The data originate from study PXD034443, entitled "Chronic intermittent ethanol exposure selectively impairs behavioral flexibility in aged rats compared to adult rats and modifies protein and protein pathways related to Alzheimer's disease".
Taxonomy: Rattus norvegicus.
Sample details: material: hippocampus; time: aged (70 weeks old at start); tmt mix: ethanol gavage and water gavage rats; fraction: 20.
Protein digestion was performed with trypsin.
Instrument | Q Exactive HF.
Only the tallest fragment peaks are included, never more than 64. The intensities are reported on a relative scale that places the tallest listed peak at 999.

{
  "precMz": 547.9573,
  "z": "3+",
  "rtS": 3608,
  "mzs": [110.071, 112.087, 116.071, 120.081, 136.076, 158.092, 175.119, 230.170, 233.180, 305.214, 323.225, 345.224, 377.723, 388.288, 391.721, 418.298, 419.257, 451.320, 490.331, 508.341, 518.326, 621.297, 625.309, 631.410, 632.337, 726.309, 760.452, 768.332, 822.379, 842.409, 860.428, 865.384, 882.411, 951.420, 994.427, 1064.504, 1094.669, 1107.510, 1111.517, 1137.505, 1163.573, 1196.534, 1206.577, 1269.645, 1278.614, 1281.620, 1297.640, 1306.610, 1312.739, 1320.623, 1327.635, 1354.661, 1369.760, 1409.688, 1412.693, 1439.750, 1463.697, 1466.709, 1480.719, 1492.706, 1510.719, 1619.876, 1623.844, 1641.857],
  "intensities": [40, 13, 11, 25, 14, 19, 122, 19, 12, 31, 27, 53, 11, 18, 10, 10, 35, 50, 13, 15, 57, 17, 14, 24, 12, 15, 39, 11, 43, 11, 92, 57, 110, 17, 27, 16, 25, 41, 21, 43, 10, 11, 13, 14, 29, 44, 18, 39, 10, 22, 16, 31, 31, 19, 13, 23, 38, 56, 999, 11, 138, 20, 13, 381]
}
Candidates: {"[TMTpro]-NVIEPMASEGLR plus a sodium ion in place of a proton (+21.982 Da), site not determined": "90%"}
Peak annotations:
imm. R-NH3 112.087
y1-NH3 158.092
y1 175.119
intact tag 305.214
y3 345.224
b1 419.257
a2 490.331
b2 518.326
b3 631.410
y6 632.337
y8 860.428
y9-NH3 994.427
y10-NH3 1107.510
y11-NH3 1206.577
a9 1269.645
b9 1297.640
b10 1354.661
parent 1641.857